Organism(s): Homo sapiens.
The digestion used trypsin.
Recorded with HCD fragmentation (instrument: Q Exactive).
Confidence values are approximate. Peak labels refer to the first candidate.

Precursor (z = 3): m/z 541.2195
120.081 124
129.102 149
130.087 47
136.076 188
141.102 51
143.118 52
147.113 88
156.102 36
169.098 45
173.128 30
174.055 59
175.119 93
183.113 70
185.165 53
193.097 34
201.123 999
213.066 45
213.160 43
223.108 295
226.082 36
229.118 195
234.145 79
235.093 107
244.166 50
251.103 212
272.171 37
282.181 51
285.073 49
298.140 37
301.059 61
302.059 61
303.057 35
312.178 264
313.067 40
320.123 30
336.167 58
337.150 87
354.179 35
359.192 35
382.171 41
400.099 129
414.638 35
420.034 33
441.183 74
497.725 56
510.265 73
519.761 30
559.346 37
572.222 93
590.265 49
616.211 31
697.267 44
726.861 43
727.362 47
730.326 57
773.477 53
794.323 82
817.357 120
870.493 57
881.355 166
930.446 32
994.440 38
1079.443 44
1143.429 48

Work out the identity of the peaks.
136.076 imm. Y
175.119 y(1)
201.123 a(2)
223.108 internal SY-CO
229.118 b(2)
251.103 internal SY
285.073 internal YC(mmts)-CO
298.140 b(3)-H2O
312.178 y(2)
313.067 internal YC(mmts)
400.099 internal SYC(mmts)
441.183 y(7)²⁺
497.725 y(8)²⁺
572.222 y(9)²⁺
590.265 y(4)
697.267 y(11)²⁺
730.326 y(6)-CH4SO
794.323 y(6)
817.357 y(7)-CH4SO
881.355 y(7)
930.446 y(8)-CH4SO
994.440 y(8)
1079.443 y(9)-CH4SO
1143.429 y(9)

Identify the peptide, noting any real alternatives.
1) DLSYC(mmts)LSGM(ox)YDHR: 99%